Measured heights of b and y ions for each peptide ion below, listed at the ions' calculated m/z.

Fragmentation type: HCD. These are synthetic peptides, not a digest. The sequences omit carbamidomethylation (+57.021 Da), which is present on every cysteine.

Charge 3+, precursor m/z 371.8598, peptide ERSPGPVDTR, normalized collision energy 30
175.119 32 y1
276.167 48 y2
286.151 7 b2
294.161 15 y5 2+
312.659 5 b6 2+
371.198 3 y7 2+
373.183 13 b3
391.194 56 y3
490.262 41 y4
527.257 100 b5
587.315 18 y5
644.336 6 y6

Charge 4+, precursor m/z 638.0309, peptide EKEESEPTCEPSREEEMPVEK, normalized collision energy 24
147.113 4 y1
258.145 4 b2
276.155 2 y2
302.135 1 b5 2+
366.656 4 b6 2+
387.187 3 b3
415.182 3 b7 2+
444.215 8 y11 3+
465.706 4 b8 2+
472.277 5 y4
516.230 2 b4
540.573 9 y13 3+
545.721 2 b9 2+
603.262 3 b5
603.317 3 y5
606.606 100 y15 3+
610.243 1 b10 2+
617.293 2 y10 2+
665.819 87 y11 2+
730.340 24 y12 2+
732.305 19 b6
732.360 2 y6
810.356 64 y13 2+
860.879 15 y14 2+
909.406 33 y15 2+
930.405 5 b8
1090.436 1 b9
1219.478 2 b10

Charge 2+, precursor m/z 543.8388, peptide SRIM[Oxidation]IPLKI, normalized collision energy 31
132.102 2 y1
244.140 1 b2
252.634 4 b4 2+
260.197 34 y2
309.176 6 b5 2+
357.702 13 b6 2+
373.281 2 y3
470.334 7 y4
478.292 1 b8 2+
504.260 12 b4
617.344 55 b5
714.397 2 b6
827.481 100 b7
955.576 4 b8

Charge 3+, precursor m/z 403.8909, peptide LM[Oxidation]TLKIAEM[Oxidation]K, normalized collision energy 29
147.113 24 y1
247.618 2 y4 2+
261.127 29 b2
294.148 59 y2
304.160 8 y5 2+
362.174 50 b3
368.207 32 y6 2+
423.191 15 y3
424.749 17 y7 2+
475.273 59 y8 2+
494.228 100 y4
548.791 55 y9 2+
603.353 14 b5
607.312 64 y5
735.407 47 y6
848.491 12 y7

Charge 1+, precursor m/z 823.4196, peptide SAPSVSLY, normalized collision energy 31
159.076 7 b2
182.081 5 y1
256.129 22 b3
295.165 23 y2
343.161 25 b4
382.197 6 y3
442.230 17 b5
481.266 9 y4
529.262 13 b6
642.346 7 b7
665.350 100 y6

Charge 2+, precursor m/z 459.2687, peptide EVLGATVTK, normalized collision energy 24
147.113 4 y1
229.118 21 b2
248.160 8 y2
342.202 2 b3
345.213 49 y7 2+
347.229 4 y3
448.277 22 y4
519.314 15 y5
576.335 100 y6
689.419 63 y7

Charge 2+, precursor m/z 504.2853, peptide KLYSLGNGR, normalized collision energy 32
175.119 9 y1
232.140 1 y2
242.186 6 b2
346.183 1 y3
403.205 13 y4
405.250 5 b3
516.289 10 y5
603.321 37 y6
766.384 100 y7
879.468 47 y8

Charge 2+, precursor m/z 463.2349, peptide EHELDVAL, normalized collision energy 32
132.102 100 y1
203.139 38 y2
267.109 43 b2
312.635 4 b5 2+
396.151 40 b3
509.235 12 b4
624.262 87 b5
723.331 60 b6
794.368 18 b7